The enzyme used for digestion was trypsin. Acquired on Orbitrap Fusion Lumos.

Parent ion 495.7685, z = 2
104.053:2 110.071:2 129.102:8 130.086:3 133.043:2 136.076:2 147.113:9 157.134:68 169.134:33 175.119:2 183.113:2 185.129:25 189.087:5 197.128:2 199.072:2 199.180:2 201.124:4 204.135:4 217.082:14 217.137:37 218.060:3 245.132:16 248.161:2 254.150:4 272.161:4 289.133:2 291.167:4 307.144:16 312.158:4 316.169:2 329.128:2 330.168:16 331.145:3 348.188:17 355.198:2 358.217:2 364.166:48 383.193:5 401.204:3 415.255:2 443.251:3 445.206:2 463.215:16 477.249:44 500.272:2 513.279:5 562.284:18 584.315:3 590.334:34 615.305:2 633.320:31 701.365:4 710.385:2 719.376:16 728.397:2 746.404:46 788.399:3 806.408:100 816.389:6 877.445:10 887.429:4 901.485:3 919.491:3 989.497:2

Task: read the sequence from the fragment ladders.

A neutral mass of 989.522 Da follows from the precursor at m/z 495.7685 with charge 2+.

y ladder as read from the C-terminus, with water plus a proton (19.018) as the base:
y1 147.113: +128.095 = K
y2 204.135: +57.022 = G
y3 291.167: +87.032 = S
y4 348.188: +57.021 = G
y5 463.215: +115.027 = D
y6 562.284: +99.069 = V
y7 633.320: +71.036 = A
y8 746.404: +113.084 = L/I
y9 877.445: +131.041 = M
Remainder from the last y ion to MH+: 113.08 = L/I

b series (read from the N-terminus; start 1.007, a proton):
b2 245.132: +244.125 = a gap that could be F + P, or L/I + M
b3 358.217: +113.085 = L/I

The peptide LMLAVDGSGK is the match, with a theoretical mass of 989.522 Da. The steps do not tell L from I, so the letters chosen there are not shown by the ladders.

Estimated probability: 0.99
Fragment matches: y1 (147.113) | y2 (204.135) | y3 (291.167) | y4 (348.188) | y5 (463.215) | y6 (562.284) | y7 (633.320) | y8 (746.404) | y9 (877.445) | b2 (245.132) | b3 (358.217) | y1-H2O (129.102) | y1-NH3 (130.086) | y5-H2O (445.206) | y7-H2O (615.305) | y8-H2O (728.397) | a2 (217.137) | internal MLA (316.169) | imm(M) (104.053)
Likely interfering peptide: ALSEIIGC(+57.02)K (2+), giving b2 (185.129) | b3 (272.161) | y2 (307.144) | y3 (364.166) | b4 (401.204) | y4 (477.249) | y5 (590.334) | y6 (719.376) | y7 (806.408) | y8 (919.491)